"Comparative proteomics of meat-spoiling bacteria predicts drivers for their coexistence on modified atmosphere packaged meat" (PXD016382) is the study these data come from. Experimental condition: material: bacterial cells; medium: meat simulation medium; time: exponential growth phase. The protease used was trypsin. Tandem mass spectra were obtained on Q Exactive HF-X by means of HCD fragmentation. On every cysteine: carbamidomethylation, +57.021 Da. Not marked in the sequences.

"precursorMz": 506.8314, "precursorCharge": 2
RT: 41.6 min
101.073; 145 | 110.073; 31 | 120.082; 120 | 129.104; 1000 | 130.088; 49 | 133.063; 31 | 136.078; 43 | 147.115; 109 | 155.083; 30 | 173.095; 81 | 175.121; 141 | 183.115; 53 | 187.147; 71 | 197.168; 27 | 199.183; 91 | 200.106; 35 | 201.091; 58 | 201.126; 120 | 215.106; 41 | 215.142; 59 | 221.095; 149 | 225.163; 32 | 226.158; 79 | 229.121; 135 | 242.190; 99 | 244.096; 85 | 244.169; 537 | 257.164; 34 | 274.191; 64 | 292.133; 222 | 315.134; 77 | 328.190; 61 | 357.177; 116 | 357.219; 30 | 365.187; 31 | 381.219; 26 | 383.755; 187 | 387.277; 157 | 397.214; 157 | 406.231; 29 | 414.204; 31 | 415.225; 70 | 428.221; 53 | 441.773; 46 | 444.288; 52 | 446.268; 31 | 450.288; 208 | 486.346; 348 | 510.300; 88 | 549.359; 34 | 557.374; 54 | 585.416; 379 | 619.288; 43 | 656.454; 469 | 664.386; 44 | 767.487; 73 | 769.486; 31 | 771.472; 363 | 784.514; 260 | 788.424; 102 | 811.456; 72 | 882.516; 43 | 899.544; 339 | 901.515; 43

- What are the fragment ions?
  147.115 y1
244.169 y2
444.288 y4
557.374 y5
771.472 y7
450.288 y8^2+
242.190 b2
357.219 b3
769.486 b7
129.104 y1-H2O
130.088 y1-NH3
226.158 y2-H2O
441.773 y8-NH3^2+
225.163 b2-NH3
328.190 DVL internal
415.225 DVLS internal

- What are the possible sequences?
  LKDVLSIPK (secure)
Likely interfering peptide: IDQAVVIVR (2+, m/z 506.82): y1 175.121, b2 229.121, y2 274.191, y3 387.277, b4 428.221, y4 486.346, y5 585.416, y6 656.454, y7 784.514, y8 899.544